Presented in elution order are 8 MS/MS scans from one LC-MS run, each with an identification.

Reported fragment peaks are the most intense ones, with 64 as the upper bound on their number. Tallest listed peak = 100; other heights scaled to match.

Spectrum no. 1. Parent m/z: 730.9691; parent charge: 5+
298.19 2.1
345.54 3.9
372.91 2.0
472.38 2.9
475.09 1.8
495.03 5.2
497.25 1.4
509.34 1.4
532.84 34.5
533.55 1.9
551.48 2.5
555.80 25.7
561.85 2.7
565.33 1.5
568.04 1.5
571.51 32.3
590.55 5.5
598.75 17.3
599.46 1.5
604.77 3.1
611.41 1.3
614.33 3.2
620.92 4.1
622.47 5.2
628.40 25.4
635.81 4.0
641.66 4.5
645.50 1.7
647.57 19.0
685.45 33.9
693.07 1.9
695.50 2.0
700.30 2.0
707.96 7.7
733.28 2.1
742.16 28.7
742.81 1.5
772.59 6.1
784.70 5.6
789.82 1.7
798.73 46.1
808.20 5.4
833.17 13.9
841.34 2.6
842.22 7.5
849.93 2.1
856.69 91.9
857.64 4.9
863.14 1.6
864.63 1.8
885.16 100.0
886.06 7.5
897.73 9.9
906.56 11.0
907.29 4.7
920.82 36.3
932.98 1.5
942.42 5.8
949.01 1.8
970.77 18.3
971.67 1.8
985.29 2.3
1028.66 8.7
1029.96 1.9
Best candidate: RLPHNATTGYEELLSEAGPAEPTDSSGALQGGLRR - 90%
Modifications: none; Source protein: Protein bassoon (Bsn, O88737); Protein positions: 906-940
Explained peaks:
298.19 2.1 "unassigned"
345.54 3.9 "unassigned"
372.91 2.0 "unassigned"
472.38 2.9 "unassigned"
475.09 1.8 "unassigned"
495.03 5.2 "unassigned"
497.25 1.4 "unassigned"
509.34 1.4 "unassigned"
532.84 34.5 "unassigned"
533.55 1.9 "unassigned"
551.48 2.5 "y11++"
555.80 25.7 "unassigned"
561.85 2.7 "unassigned"
565.33 1.5 "unassigned"
568.04 1.5 "unassigned"
571.51 32.3 "y17+++"
590.55 5.5 "unassigned"
598.75 17.3 "unassigned"
599.46 1.5 "unassigned"
604.77 3.1 "unassigned"
611.41 1.3 "unassigned"
614.33 3.2 "unassigned"
620.92 4.1 "b11++"
622.47 5.2 "unassigned"
628.40 25.4 "b17+++"
635.81 4.0 "unassigned"
641.66 4.5 "unassigned"
645.50 1.7 "unassigned"
647.57 19.0 "b18+++"
685.45 33.9 "b12++"
693.07 1.9 "unassigned"
695.50 2.0 "unassigned"
700.30 2.0 "unassigned"
707.96 7.7 "y14++"
733.28 2.1 "unassigned"
742.16 28.7 "b13++"
742.81 1.5 "unassigned"
772.59 6.1 "unassigned"
784.70 5.6 "unassigned"
789.82 1.7 "unassigned"
798.73 46.1 "unassigned"
808.20 5.4 "unassigned"
833.17 13.9 "b15-H2O++"
841.34 2.6 "unassigned"
842.22 7.5 "unassigned"
849.93 2.1 "unassigned"
856.69 91.9 "y17++"
857.64 4.9 "unassigned"
863.14 1.6 "unassigned"
864.63 1.8 "unassigned"
885.16 100.0 "y18++"
886.06 7.5 "unassigned"
897.73 9.9 "b16-H2O++"
906.56 11.0 "b16++"
907.29 4.7 "unassigned"
920.82 36.3 "y19++ or y27+++"
932.98 1.5 "unassigned"
942.42 5.8 "unassigned"
949.01 1.8 "unassigned"
970.77 18.3 "b18++"
971.67 1.8 "unassigned"
985.29 2.3 "y20++"
1028.66 8.7 "y21++"
1029.96 1.9 "unassigned"

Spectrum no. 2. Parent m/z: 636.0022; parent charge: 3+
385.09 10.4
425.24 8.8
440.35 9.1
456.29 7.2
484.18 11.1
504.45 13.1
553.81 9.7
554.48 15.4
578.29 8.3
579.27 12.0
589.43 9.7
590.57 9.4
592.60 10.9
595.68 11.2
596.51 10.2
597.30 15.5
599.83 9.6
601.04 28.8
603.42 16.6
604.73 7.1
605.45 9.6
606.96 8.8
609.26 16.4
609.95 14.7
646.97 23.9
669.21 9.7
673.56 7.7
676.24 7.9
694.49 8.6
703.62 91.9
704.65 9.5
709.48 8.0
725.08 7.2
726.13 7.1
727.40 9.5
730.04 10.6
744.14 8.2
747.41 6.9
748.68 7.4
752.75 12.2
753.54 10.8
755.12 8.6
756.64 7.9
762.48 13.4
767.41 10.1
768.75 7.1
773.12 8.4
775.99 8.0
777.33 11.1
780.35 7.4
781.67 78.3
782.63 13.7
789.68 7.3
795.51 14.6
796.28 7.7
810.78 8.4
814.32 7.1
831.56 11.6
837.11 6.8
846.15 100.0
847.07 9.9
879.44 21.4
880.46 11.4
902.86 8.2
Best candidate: TNEGVLSVVKPLDYESR - 99%
Modifications: none
Explained peaks:
385.09 10.4 "unassigned"
425.24 8.8 "unassigned"
440.35 9.1 "unassigned"
456.29 7.2 "unassigned"
484.18 11.1 "unassigned"
504.45 13.1 "y8++"
553.81 9.7 "unassigned"
554.48 15.4 "unassigned"
578.29 8.3 "unassigned"
579.27 12.0 "unassigned"
589.43 9.7 "unassigned"
590.57 9.4 "unassigned"
592.60 10.9 "unassigned"
595.68 11.2 "unassigned"
596.51 10.2 "unassigned"
597.30 15.5 "unassigned"
599.83 9.6 "unassigned"
601.04 28.8 "unassigned"
603.42 16.6 "y10++"
604.73 7.1 "unassigned"
605.45 9.6 "unassigned"
606.96 8.8 "unassigned"
609.26 16.4 "unassigned"
609.95 14.7 "unassigned"
646.97 23.9 "y11++"
669.21 9.7 "unassigned"
673.56 7.7 "a7+"
676.24 7.9 "unassigned"
694.49 8.6 "unassigned"
703.62 91.9 "y12++"
704.65 9.5 "unassigned"
709.48 8.0 "unassigned"
725.08 7.2 "unassigned"
726.13 7.1 "unassigned"
727.40 9.5 "unassigned"
730.04 10.6 "unassigned"
744.14 8.2 "unassigned"
747.41 6.9 "unassigned"
748.68 7.4 "unassigned"
752.75 12.2 "unassigned"
753.54 10.8 "unassigned"
755.12 8.6 "unassigned"
756.64 7.9 "unassigned"
762.48 13.4 "unassigned"
767.41 10.1 "unassigned"
768.75 7.1 "unassigned"
773.12 8.4 "unassigned"
775.99 8.0 "unassigned"
777.33 11.1 "unassigned"
780.35 7.4 "unassigned"
781.67 78.3 "y14++"
782.63 13.7 "unassigned"
789.68 7.3 "unassigned"
795.51 14.6 "unassigned"
796.28 7.7 "unassigned"
810.78 8.4 "unassigned"
814.32 7.1 "unassigned"
831.56 11.6 "unassigned"
837.11 6.8 "unassigned"
846.15 100.0 "y15++"
847.07 9.9 "unassigned"
879.44 21.4 "y7+"
880.46 11.4 "y7+ isotope"
902.86 8.2 "unassigned"

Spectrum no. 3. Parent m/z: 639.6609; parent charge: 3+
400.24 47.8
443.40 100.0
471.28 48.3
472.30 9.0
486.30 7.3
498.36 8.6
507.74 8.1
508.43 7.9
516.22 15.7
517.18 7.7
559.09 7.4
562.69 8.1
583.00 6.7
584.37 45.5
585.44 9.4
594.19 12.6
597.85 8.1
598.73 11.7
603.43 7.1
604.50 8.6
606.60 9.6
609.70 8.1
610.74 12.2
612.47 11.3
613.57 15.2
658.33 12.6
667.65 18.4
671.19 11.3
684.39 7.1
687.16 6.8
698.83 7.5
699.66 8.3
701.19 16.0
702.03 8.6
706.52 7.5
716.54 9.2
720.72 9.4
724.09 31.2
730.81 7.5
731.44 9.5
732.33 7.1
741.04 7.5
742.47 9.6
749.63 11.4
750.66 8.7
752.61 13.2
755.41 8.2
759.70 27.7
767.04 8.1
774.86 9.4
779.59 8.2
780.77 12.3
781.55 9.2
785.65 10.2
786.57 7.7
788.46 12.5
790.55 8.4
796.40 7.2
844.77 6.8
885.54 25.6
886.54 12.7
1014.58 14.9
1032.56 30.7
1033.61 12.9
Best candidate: TSLDVSNSVEPGFLAPGAR - 99%
Modifications: none
Explained peaks:
400.24 47.8 "y4+"
443.40 100.0 "y9++"
471.28 48.3 "y5+"
472.30 9.0 "y5+ isotope"
486.30 7.3 "unassigned"
498.36 8.6 "unassigned"
507.74 8.1 "y10++ or b10-H2O++"
508.43 7.9 "unassigned"
516.22 15.7 "b5+"
517.18 7.7 "unassigned"
559.09 7.4 "unassigned"
562.69 8.1 "unassigned"
583.00 6.7 "unassigned"
584.37 45.5 "y6+"
585.44 9.4 "y6+ isotope"
594.19 12.6 "unassigned"
597.85 8.1 "unassigned"
598.73 11.7 "unassigned"
603.43 7.1 "b6+"
604.50 8.6 "unassigned"
606.60 9.6 "unassigned"
609.70 8.1 "unassigned"
610.74 12.2 "unassigned"
612.47 11.3 "unassigned"
613.57 15.2 "unassigned"
658.33 12.6 "y13++ or b13-H2O++"
667.65 18.4 "unassigned"
671.19 11.3 "unassigned"
684.39 7.1 "unassigned"
687.16 6.8 "unassigned"
698.83 7.5 "unassigned"
699.66 8.3 "unassigned"
701.19 16.0 "unassigned"
702.03 8.6 "unassigned"
706.52 7.5 "unassigned"
716.54 9.2 "unassigned"
720.72 9.4 "unassigned"
724.09 31.2 "b14++"
730.81 7.5 "unassigned"
731.44 9.5 "y7+"
732.33 7.1 "unassigned"
741.04 7.5 "unassigned"
742.47 9.6 "unassigned"
749.63 11.4 "unassigned"
750.66 8.7 "unassigned"
752.61 13.2 "unassigned"
755.41 8.2 "unassigned"
759.70 27.7 "unassigned"
767.04 8.1 "unassigned"
774.86 9.4 "unassigned"
779.59 8.2 "unassigned"
780.77 12.3 "unassigned"
781.55 9.2 "unassigned"
785.65 10.2 "unassigned"
786.57 7.7 "unassigned"
788.46 12.5 "y8+"
790.55 8.4 "unassigned"
796.40 7.2 "unassigned"
844.77 6.8 "unassigned"
885.54 25.6 "y9+"
886.54 12.7 "y9+ isotope"
1014.58 14.9 "y10+"
1032.56 30.7 "b10+"
1033.61 12.9 "b10+ isotope"

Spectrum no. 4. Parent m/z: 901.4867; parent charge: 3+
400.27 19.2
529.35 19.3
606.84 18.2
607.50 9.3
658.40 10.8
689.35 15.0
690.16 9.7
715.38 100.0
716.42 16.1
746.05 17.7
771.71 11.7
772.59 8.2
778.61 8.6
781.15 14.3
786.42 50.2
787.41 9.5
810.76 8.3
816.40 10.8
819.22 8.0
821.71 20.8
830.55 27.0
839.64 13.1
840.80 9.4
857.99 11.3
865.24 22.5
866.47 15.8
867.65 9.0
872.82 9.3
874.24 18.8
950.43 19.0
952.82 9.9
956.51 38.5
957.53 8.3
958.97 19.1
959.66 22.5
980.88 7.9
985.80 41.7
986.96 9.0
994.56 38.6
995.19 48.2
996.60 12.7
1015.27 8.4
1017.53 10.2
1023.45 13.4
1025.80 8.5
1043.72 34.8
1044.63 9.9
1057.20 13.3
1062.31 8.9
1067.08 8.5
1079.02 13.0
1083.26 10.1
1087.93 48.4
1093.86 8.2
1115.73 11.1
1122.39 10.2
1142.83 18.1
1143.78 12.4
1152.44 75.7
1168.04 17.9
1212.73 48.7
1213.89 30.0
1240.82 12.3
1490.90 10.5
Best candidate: TIEGLRGPPPSGIATLVSGIAGEEPQR - 90%
Modifications: none; Source protein: Dynactin subunit 1 (Dctn1, O08788); Protein positions: 1044-1070
Explained peaks:
400.27 19.2 "y3+"
529.35 19.3 "y4+"
606.84 18.2 "unassigned"
607.50 9.3 "unassigned"
658.40 10.8 "y5+"
689.35 15.0 "unassigned"
690.16 9.7 "unassigned"
715.38 100.0 "y6+"
716.42 16.1 "y6+ isotope"
746.05 17.7 "unassigned"
771.71 11.7 "unassigned"
772.59 8.2 "unassigned"
778.61 8.6 "unassigned"
781.15 14.3 "b16++"
786.42 50.2 "y7+"
787.41 9.5 "y7+ isotope"
810.76 8.3 "unassigned"
816.40 10.8 "unassigned"
819.22 8.0 "unassigned"
821.71 20.8 "b17-H2O++"
830.55 27.0 "b17++"
839.64 13.1 "unassigned"
840.80 9.4 "unassigned"
857.99 11.3 "unassigned"
865.24 22.5 "b18-H2O++"
866.47 15.8 "unassigned"
867.65 9.0 "unassigned"
872.82 9.3 "unassigned"
874.24 18.8 "b18++"
950.43 19.0 "unassigned"
952.82 9.9 "unassigned"
956.51 38.5 "y9+"
957.53 8.3 "y9+ isotope"
958.97 19.1 "b20++"
959.66 22.5 "unassigned"
980.88 7.9 "unassigned"
985.80 41.7 "b21-H2O++"
986.96 9.0 "unassigned"
994.56 38.6 "b21++"
995.19 48.2 "unassigned"
996.60 12.7 "unassigned"
1015.27 8.4 "unassigned"
1017.53 10.2 "y21++"
1023.45 13.4 "b22++"
1025.80 8.5 "unassigned"
1043.72 34.8 "y10+"
1044.63 9.9 "y10+ isotope"
1057.20 13.3 "unassigned"
1062.31 8.9 "unassigned"
1067.08 8.5 "unassigned"
1079.02 13.0 "unassigned"
1083.26 10.1 "unassigned"
1087.93 48.4 "b23++"
1093.86 8.2 "unassigned"
1115.73 11.1 "unassigned"
1122.39 10.2 "unassigned"
1142.83 18.1 "unassigned"
1143.78 12.4 "unassigned"
1152.44 75.7 "b24++"
1168.04 17.9 "unassigned"
1212.73 48.7 "unassigned"
1213.89 30.0 "unassigned"
1240.82 12.3 "unassigned"
1490.90 10.5 "unassigned"

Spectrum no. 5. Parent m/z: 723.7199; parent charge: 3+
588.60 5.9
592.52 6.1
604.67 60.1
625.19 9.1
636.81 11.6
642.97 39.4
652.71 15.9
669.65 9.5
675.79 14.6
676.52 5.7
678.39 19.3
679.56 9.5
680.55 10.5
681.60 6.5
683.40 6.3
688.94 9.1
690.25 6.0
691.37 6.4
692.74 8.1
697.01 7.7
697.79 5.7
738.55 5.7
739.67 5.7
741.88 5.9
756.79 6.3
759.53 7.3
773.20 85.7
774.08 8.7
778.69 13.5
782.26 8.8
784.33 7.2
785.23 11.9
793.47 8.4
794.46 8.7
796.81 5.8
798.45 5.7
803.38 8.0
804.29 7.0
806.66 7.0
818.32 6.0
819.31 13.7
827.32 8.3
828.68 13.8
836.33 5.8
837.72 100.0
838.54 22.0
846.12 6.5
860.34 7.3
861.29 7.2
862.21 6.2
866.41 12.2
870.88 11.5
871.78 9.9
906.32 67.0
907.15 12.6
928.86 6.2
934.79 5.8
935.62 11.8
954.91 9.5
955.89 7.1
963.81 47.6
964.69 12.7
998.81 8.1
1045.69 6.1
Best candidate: GSVDHELQQIIRDNLYLR - 99%
Modifications: none
Explained peaks:
588.60 5.9 "y9++"
592.52 6.1 "unassigned"
604.67 60.1 "y14+++"
625.19 9.1 "b6+"
636.81 11.6 "unassigned"
642.97 39.4 "y15+++"
652.71 15.9 "y10++"
669.65 9.5 "unassigned"
675.79 14.6 "unassigned"
676.52 5.7 "unassigned"
678.39 19.3 "y5+"
679.56 9.5 "y5+ isotope"
680.55 10.5 "unassigned"
681.60 6.5 "unassigned"
683.40 6.3 "unassigned"
688.94 9.1 "b12++"
690.25 6.0 "unassigned"
691.37 6.4 "unassigned"
692.74 8.1 "unassigned"
697.01 7.7 "unassigned"
697.79 5.7 "unassigned"
738.55 5.7 "unassigned"
739.67 5.7 "unassigned"
741.88 5.9 "unassigned"
756.79 6.3 "unassigned"
759.53 7.3 "unassigned"
773.20 85.7 "y12++"
774.08 8.7 "unassigned"
778.69 13.5 "unassigned"
782.26 8.8 "unassigned"
784.33 7.2 "unassigned"
785.23 11.9 "unassigned"
793.47 8.4 "y6+"
794.46 8.7 "unassigned"
796.81 5.8 "unassigned"
798.45 5.7 "unassigned"
803.38 8.0 "b14++"
804.29 7.0 "unassigned"
806.66 7.0 "unassigned"
818.32 6.0 "unassigned"
819.31 13.7 "unassigned"
827.32 8.3 "unassigned"
828.68 13.8 "unassigned"
836.33 5.8 "unassigned"
837.72 100.0 "y13++"
838.54 22.0 "unassigned"
846.12 6.5 "unassigned"
860.34 7.3 "unassigned"
861.29 7.2 "unassigned"
862.21 6.2 "unassigned"
866.41 12.2 "b8+"
870.88 11.5 "unassigned"
871.78 9.9 "unassigned"
906.32 67.0 "y14++"
907.15 12.6 "unassigned"
928.86 6.2 "unassigned"
934.79 5.8 "unassigned"
935.62 11.8 "unassigned"
954.91 9.5 "unassigned"
955.89 7.1 "unassigned"
963.81 47.6 "y15++"
964.69 12.7 "unassigned"
998.81 8.1 "unassigned"
1045.69 6.1 "unassigned"

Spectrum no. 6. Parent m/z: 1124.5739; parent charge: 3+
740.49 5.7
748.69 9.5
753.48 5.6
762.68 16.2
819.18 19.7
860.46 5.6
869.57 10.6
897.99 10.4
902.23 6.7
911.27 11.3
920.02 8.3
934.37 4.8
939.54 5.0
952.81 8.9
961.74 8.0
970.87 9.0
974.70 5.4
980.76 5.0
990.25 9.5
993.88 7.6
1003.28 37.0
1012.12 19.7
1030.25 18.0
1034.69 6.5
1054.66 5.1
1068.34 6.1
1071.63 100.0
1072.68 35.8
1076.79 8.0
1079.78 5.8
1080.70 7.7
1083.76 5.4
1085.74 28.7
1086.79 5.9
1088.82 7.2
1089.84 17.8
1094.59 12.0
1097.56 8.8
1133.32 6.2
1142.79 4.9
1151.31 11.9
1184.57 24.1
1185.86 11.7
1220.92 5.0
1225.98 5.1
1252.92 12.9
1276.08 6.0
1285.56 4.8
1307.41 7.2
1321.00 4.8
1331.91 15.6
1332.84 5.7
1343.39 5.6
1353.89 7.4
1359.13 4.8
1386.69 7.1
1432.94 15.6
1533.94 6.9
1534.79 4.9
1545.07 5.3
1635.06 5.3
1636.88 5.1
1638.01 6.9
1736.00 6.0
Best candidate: [Gln->pyro-Glu]-QALEQISDFRNTHITTTTFIPEQIQTLSR - 99%
Modifications: cyclisation to pyroglutamate on the N-terminus
Explained peaks:
740.49 5.7 "unassigned"
748.69 9.5 "unassigned"
753.48 5.6 "b7+"
762.68 16.2 "b13++"
819.18 19.7 "b14++"
860.46 5.6 "unassigned"
869.57 10.6 "b15++"
897.99 10.4 "unassigned"
902.23 6.7 "unassigned"
911.27 11.3 "b16-H2O++"
920.02 8.3 "b16++"
934.37 4.8 "unassigned"
939.54 5.0 "unassigned"
952.81 8.9 "unassigned"
961.74 8.0 "unassigned"
970.87 9.0 "b17++"
974.70 5.4 "y8+"
980.76 5.0 "unassigned"
990.25 9.5 "unassigned"
993.88 7.6 "unassigned"
1003.28 37.0 "unassigned"
1012.12 19.7 "b18-H2O++"
1030.25 18.0 "unassigned"
1034.69 6.5 "unassigned"
1054.66 5.1 "y9-NH3+"
1068.34 6.1 "unassigned"
1071.63 100.0 "y9+"
1072.68 35.8 "y9+ isotope"
1076.79 8.0 "unassigned"
1079.78 5.8 "unassigned"
1080.70 7.7 "unassigned"
1083.76 5.4 "unassigned"
1085.74 28.7 "b19-H2O++"
1086.79 5.9 "unassigned"
1088.82 7.2 "unassigned"
1089.84 17.8 "unassigned"
1094.59 12.0 "b19++"
1097.56 8.8 "unassigned"
1133.32 6.2 "unassigned"
1142.79 4.9 "unassigned"
1151.31 11.9 "b20++"
1184.57 24.1 "y10+"
1185.86 11.7 "unassigned"
1220.92 5.0 "unassigned"
1225.98 5.1 "unassigned"
1252.92 12.9 "y21++"
1276.08 6.0 "unassigned"
1285.56 4.8 "b11+"
1307.41 7.2 "unassigned"
1321.00 4.8 "unassigned"
1331.91 15.6 "y11+"
1332.84 5.7 "y11+ isotope"
1343.39 5.6 "unassigned"
1353.89 7.4 "y23++"
1359.13 4.8 "unassigned"
1386.69 7.1 "b12+"
1432.94 15.6 "y12+"
1533.94 6.9 "y13+"
1534.79 4.9 "y13+ isotope"
1545.07 5.3 "unassigned"
1635.06 5.3 "y14+"
1636.88 5.1 "b14+"
1638.01 6.9 "unassigned"
1736.00 6.0 "y15+"

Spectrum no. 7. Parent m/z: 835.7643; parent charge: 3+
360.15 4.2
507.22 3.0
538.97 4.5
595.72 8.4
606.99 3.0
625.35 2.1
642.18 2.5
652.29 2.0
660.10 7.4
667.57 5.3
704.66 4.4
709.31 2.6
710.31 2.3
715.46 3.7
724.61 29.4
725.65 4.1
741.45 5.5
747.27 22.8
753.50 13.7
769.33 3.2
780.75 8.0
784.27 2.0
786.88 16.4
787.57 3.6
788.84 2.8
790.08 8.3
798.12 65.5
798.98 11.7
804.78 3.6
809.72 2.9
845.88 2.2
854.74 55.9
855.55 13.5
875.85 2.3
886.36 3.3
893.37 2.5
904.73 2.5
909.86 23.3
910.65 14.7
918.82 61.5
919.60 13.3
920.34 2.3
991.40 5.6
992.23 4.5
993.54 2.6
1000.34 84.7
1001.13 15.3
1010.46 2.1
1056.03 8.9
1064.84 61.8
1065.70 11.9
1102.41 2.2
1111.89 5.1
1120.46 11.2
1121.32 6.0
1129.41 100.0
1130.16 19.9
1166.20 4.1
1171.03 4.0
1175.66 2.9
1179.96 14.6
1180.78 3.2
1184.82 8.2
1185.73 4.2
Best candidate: FTEEYQLFEELGKGAFSVVRR - 99%
Modifications: none
Explained peaks:
360.15 4.2 "b3-H2O+"
507.22 3.0 "b4+"
538.97 4.5 "y10++"
595.72 8.4 "y11++"
606.99 3.0 "unassigned"
625.35 2.1 "unassigned"
642.18 2.5 "unassigned"
652.29 2.0 "b5-H2O+"
660.10 7.4 "y12++"
667.57 5.3 "unassigned"
704.66 4.4 "unassigned"
709.31 2.6 "unassigned"
710.31 2.3 "unassigned"
715.46 3.7 "unassigned"
724.61 29.4 "y13++"
725.65 4.1 "unassigned"
741.45 5.5 "unassigned"
747.27 22.8 "unassigned"
753.50 13.7 "y19+++"
769.33 3.2 "unassigned"
780.75 8.0 "unassigned"
784.27 2.0 "unassigned"
786.88 16.4 "y20+++"
787.57 3.6 "unassigned"
788.84 2.8 "unassigned"
790.08 8.3 "unassigned"
798.12 65.5 "y14++"
798.98 11.7 "unassigned"
804.78 3.6 "unassigned"
809.72 2.9 "unassigned"
845.88 2.2 "unassigned"
854.74 55.9 "y15++"
855.55 13.5 "unassigned"
875.85 2.3 "unassigned"
886.36 3.3 "unassigned"
893.37 2.5 "b7-H2O+"
904.73 2.5 "unassigned"
909.86 23.3 "unassigned"
910.65 14.7 "unassigned"
918.82 61.5 "y16++"
919.60 13.3 "unassigned"
920.34 2.3 "unassigned"
991.40 5.6 "unassigned"
992.23 4.5 "unassigned"
993.54 2.6 "unassigned"
1000.34 84.7 "y17++"
1001.13 15.3 "unassigned"
1010.46 2.1 "unassigned"
1056.03 8.9 "y18-NH3++ or y18-H2O++"
1064.84 61.8 "y18++"
1065.70 11.9 "unassigned"
1102.41 2.2 "unassigned"
1111.89 5.1 "unassigned"
1120.46 11.2 "unassigned"
1121.32 6.0 "unassigned"
1129.41 100.0 "y19++"
1130.16 19.9 "unassigned"
1166.20 4.1 "b20++"
1171.03 4.0 "unassigned"
1175.66 2.9 "unassigned"
1179.96 14.6 "y20++"
1180.78 3.2 "unassigned"
1184.82 8.2 "unassigned"
1185.73 4.2 "unassigned"

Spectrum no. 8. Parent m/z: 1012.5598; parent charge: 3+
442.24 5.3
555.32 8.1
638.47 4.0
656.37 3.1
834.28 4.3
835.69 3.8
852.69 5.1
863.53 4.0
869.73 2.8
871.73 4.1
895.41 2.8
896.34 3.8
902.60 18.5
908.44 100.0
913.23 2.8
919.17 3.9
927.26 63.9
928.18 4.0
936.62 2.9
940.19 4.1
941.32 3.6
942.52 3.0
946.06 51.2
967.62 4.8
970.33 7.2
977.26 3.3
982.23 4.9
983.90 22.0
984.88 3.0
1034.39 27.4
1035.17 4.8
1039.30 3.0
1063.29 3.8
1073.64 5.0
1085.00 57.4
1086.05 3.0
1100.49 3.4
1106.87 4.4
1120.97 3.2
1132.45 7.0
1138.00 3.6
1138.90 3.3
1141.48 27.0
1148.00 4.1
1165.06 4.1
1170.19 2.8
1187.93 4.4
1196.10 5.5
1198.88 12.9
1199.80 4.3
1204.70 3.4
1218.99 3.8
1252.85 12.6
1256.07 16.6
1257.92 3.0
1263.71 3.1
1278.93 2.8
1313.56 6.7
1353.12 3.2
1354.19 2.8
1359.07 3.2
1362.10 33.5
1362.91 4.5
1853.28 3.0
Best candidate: LSLPDNDLTTLPASIANLINLRELDVSK - 90%
Modifications: none
Explained peaks:
442.24 5.3 "unassigned"
555.32 8.1 "unassigned"
638.47 4.0 "unassigned"
656.37 3.1 "unassigned"
834.28 4.3 "unassigned"
835.69 3.8 "unassigned"
852.69 5.1 "unassigned"
863.53 4.0 "unassigned"
869.73 2.8 "unassigned"
871.73 4.1 "unassigned"
895.41 2.8 "unassigned"
896.34 3.8 "unassigned"
902.60 18.5 "y25-H2O+++ or y25-NH3+++"
908.44 100.0 "y25+++"
913.23 2.8 "unassigned"
919.17 3.9 "unassigned"
927.26 63.9 "y17++"
928.18 4.0 "unassigned"
936.62 2.9 "unassigned"
940.19 4.1 "unassigned"
941.32 3.6 "unassigned"
942.52 3.0 "unassigned"
946.06 51.2 "y26+++"
967.62 4.8 "unassigned"
970.33 7.2 "unassigned"
977.26 3.3 "unassigned"
982.23 4.9 "b19++"
983.90 22.0 "y18++"
984.88 3.0 "unassigned"
1034.39 27.4 "y19++"
1035.17 4.8 "unassigned"
1039.30 3.0 "b20++"
1063.29 3.8 "unassigned"
1073.64 5.0 "y9+"
1085.00 57.4 "y20++"
1086.05 3.0 "unassigned"
1100.49 3.4 "unassigned"
1106.87 4.4 "unassigned"
1120.97 3.2 "unassigned"
1132.45 7.0 "unassigned"
1138.00 3.6 "unassigned"
1138.90 3.3 "unassigned"
1141.48 27.0 "y21++"
1148.00 4.1 "unassigned"
1165.06 4.1 "unassigned"
1170.19 2.8 "unassigned"
1187.93 4.4 "unassigned"
1196.10 5.5 "unassigned"
1198.88 12.9 "y22++"
1199.80 4.3 "unassigned"
1204.70 3.4 "unassigned"
1218.99 3.8 "unassigned"
1252.85 12.6 "a12+"
1256.07 16.6 "y23++"
1257.92 3.0 "unassigned"
1263.71 3.1 "b12-NH3+"
1278.93 2.8 "unassigned"
1313.56 6.7 "y24++"
1353.12 3.2 "unassigned"
1354.19 2.8 "unassigned"
1359.07 3.2 "unassigned"
1362.10 33.5 "y25++"
1362.91 4.5 "unassigned"
1853.28 3.0 "unassigned"

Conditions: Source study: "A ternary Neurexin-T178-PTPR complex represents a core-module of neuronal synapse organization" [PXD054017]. Species listed for the study: Mus musculus and Rattus norvegicus. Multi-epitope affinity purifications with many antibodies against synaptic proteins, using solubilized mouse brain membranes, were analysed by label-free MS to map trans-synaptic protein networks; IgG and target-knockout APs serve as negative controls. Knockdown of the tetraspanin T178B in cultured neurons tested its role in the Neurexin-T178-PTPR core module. Brain or neuron membrane fractions solubilized in CL-91, affinity-purified, run briefly on SDS-PAGE, lanes cut in two sections, in-gel trypsin digest; nanoLC C18, acetic acid/acetonitrile gradient, Orbitrap Elite (CID top10) or Q Exactive HF-X (HCD top25), positive mode. Experimental condition: material: brain membrane fraction; treatment: affinity purification with anti-RTN4R; method: Orbitrap Elite, CID top10. The peptides result from digestion with trypsin. The fragment scans are low resolution (about ±0.5 m/z).